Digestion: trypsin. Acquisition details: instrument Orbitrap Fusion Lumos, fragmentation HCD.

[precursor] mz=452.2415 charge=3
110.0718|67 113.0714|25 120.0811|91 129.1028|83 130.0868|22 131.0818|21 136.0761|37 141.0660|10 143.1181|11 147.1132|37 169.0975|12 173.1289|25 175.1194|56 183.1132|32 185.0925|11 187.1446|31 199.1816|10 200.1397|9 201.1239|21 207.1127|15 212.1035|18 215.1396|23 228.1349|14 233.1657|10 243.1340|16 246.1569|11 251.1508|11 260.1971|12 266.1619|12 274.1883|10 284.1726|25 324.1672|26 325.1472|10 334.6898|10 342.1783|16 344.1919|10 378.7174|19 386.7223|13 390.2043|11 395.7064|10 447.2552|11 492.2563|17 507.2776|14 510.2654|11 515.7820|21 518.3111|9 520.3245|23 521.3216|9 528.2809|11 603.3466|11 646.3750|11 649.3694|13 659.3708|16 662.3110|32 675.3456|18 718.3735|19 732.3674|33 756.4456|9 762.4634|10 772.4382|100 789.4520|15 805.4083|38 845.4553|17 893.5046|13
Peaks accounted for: 147.1132 (y(1)); 284.1726 (y(2)); 675.3456 (y(5)); 732.3674 (y(6)); 845.4553 (y(7)); 507.2776 (y(9)^2+); 228.1349 (b(2)); 342.1783 (b(3)); 510.2654 (b(5)); 129.1028 (y(1)-H2O); 130.0868 (y(1)-NH3); 266.1619 (y(2)-H2O); 324.1672 (b(3)-H2O); 325.1472 (b(3)-NH3); 492.2563 (b(5)-H2O); 200.1397 (a(2)); 110.0718 (imm H); 136.0761 (imm Y)
Possible identities:
- QVNPAIGDYIHK (prob. 99%)
Formula: C61H95N17O18
Calculated mass: 1353.7041 Da
Bonds covered: 7 of 11
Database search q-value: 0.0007